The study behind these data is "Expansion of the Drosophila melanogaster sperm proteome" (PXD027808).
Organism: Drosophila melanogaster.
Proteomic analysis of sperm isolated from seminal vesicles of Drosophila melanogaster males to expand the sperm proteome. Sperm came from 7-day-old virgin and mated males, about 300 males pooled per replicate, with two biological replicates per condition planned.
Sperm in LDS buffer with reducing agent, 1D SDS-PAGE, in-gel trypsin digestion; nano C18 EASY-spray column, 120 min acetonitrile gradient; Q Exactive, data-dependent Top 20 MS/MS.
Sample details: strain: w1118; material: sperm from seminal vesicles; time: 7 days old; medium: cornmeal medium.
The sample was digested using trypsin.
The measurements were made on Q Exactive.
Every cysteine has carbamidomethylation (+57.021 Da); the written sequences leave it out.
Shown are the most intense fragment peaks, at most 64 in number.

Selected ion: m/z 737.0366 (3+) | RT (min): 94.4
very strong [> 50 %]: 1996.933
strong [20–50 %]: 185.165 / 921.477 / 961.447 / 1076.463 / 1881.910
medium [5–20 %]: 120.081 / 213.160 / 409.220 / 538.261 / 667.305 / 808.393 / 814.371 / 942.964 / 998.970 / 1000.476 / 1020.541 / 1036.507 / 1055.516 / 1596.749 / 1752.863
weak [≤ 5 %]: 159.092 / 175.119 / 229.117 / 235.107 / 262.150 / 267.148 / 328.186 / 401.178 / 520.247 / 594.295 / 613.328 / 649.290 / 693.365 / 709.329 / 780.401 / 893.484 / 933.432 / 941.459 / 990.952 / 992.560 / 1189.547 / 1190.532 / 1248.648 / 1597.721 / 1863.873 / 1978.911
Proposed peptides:
1) VIDERPPNVIDFFEEFSR (firm, 99%)
Elemental formula: C101H149N25O31 | Matched intensity: 87% | Backbone bonds with an ion: 15 of 17 | Protein: GH13165p (Rsph4a, Q9W1D3) | Location: 113-130 | Organism: Drosophila melanogaster | Residues the ladder does not order: P6-N8
Ion assignments: y1 +R at 175.119, y2 +S at 262.150, y3 +F at 409.220, y4 +E at 538.261, y5 +E at 667.305, y6 +F at 814.371, y7 +F at 961.447, y8 +D at 1076.463, y9 +I at 1189.547, y13 at 1596.749, y14 +R at 1752.863, y15 +E at 1881.910, y15^2+ at 941.459, y16 +D at 1996.933, y16^2+ at 998.970, y17^2+ +I at 1055.516, b2 +VI at 213.160, b3 +D at 328.186, b5 +ER at 613.328, b8 +PPN at 921.477, b9 +V at 1020.541, b11 +ID at 1248.648, y4-H2O at 520.247, y5-H2O at 649.290, y16-H2O at 1978.911, a2 at 185.165, a8 at 893.484, int(ID) at 229.117, int(FS) at 235.107, int(DER) at 401.178, F immonium at 120.081